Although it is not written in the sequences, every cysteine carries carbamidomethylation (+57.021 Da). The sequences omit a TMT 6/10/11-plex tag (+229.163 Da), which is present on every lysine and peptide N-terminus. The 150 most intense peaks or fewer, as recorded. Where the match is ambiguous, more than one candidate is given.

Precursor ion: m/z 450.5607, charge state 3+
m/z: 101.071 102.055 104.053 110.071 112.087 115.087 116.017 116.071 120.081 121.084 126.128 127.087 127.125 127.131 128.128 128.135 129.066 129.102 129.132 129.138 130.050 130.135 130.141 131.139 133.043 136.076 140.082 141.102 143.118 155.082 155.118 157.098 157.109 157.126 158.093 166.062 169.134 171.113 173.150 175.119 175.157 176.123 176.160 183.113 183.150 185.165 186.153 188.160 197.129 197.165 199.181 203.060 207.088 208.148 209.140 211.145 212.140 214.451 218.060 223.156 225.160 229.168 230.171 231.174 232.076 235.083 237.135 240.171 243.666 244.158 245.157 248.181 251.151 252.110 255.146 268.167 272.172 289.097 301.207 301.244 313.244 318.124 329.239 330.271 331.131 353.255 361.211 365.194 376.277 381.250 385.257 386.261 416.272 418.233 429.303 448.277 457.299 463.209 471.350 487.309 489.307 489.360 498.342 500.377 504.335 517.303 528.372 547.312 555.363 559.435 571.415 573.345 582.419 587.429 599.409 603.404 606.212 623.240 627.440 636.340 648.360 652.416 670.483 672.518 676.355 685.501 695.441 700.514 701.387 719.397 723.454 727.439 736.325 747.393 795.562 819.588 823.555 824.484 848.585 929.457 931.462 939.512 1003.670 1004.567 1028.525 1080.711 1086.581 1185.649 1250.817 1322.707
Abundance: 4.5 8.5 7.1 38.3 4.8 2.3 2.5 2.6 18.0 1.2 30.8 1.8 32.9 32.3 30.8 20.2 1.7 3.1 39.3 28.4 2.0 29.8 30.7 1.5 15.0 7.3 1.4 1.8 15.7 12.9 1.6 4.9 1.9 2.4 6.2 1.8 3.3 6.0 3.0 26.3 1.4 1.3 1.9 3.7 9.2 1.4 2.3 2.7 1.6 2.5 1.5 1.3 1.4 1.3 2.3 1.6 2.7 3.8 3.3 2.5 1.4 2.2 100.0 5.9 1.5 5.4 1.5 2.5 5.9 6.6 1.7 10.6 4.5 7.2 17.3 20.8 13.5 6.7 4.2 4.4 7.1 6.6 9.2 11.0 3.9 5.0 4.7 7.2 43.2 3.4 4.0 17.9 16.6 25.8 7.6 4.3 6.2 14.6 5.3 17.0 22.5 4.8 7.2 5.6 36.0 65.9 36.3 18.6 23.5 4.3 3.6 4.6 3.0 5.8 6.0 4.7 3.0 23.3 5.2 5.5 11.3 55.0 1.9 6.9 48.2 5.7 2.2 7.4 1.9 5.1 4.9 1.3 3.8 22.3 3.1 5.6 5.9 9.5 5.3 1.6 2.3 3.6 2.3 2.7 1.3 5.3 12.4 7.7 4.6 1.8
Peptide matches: {"MGVPICGACR": "almost certain, 99%"}
Molecular formula: C52[13C]4H97N16[15N]O15S3 | Precursor error: -1.0 ppm | Intensity explained: 41% | Precursor neutral mass: 1348.660 Da
Annotation: intact tag = 230.171, b3+ = 517.303, tag reporter = 129.132, tag reporter = 127.125, tag reporter = 127.131, tag reporter = 126.128, tag reporter = 128.128, tag reporter = 130.141, tag reporter = 130.135, tag reporter = 129.138, y1+ = 175.119, b2+ = 418.233, y5+ = 623.240, a3+ = 489.307, tag reporter = 128.135, Imm-C(cam) = 133.043, y4+ = 463.209, Imm-M = 104.053, y2-NH3+ = 318.124, y1-NH3+ = 158.093, intact tag isotope = 231.174, Imm-R-NH3 = 112.087, b1+ = 361.211, y6+ = 736.325, y5-NH3+ = 606.212, y1-H2O+ = 157.109, tag reporter = 131.139, y1+ isotope = 176.123, b5+ = 727.439

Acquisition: Sample source (organism): Homo sapiens. Recorded for this sample: strain: iPSC line with NKX2-1 GFP and SFTPC tdTomato reporters; material: iPSC-derived alveolar epithelial type 2 cells; genotype: doxycycline-inducible KRAS G12D in AAVS1; extract: whole proteome; tmt mix: doxycycline vs vehicle. Proteins were digested with trypsin. MS used: Q Exactive HF-X. The peak lists were processed by MaxQuant, which moves fragments of known charge to their 1+ m/z.